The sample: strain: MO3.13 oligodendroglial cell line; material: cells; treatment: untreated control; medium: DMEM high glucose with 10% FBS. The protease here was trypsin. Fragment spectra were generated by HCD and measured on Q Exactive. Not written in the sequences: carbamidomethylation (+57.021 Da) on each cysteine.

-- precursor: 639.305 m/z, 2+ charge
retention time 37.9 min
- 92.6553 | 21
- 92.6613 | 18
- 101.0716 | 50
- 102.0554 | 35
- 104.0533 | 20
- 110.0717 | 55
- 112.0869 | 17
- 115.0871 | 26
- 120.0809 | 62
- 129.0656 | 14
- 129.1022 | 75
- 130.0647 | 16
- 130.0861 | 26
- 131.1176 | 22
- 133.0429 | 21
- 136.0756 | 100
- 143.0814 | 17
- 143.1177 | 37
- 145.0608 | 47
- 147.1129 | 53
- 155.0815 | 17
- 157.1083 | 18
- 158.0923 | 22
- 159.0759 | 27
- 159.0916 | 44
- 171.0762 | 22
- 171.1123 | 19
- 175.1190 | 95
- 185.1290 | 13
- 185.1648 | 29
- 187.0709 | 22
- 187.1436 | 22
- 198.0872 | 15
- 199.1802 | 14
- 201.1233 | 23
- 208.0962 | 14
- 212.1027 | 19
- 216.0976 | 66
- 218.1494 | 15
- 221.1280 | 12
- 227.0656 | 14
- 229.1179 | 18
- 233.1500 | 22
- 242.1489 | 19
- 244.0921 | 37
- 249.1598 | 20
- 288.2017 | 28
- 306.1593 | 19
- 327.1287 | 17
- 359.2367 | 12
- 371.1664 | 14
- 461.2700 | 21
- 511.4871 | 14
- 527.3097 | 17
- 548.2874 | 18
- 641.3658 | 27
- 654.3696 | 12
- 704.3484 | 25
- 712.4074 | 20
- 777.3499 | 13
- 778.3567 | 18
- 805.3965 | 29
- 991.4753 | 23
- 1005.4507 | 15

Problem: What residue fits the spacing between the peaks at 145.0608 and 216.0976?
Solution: A difference of 71.0368 is observed; it matches alanine (A), residue mass 71.0371.

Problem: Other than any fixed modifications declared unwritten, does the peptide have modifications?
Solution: No, there is none to report.

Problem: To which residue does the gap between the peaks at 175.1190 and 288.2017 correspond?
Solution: The gap equals 113.0827 and corresponds to leucine or isoleucine (L/I), which has a residue mass of 113.0841.

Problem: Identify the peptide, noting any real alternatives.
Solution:
  SGAAWTCQQLR - firm

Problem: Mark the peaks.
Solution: 101.0716 imm(Q), 112.0869 imm(R-NH3), 133.0429 imm(C(cam)), 145.0608 b2, 157.1083 y1-H2O, 158.0923 y1-NH3, 159.0916 imm(W), 175.1190 y1, 198.0872 b3-H2O, 216.0976 b3, 288.2017 y2, 704.3484 y5, 805.3965 y6, 991.4753 y7

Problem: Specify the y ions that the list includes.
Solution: y1, y2, y5, y6 and y7.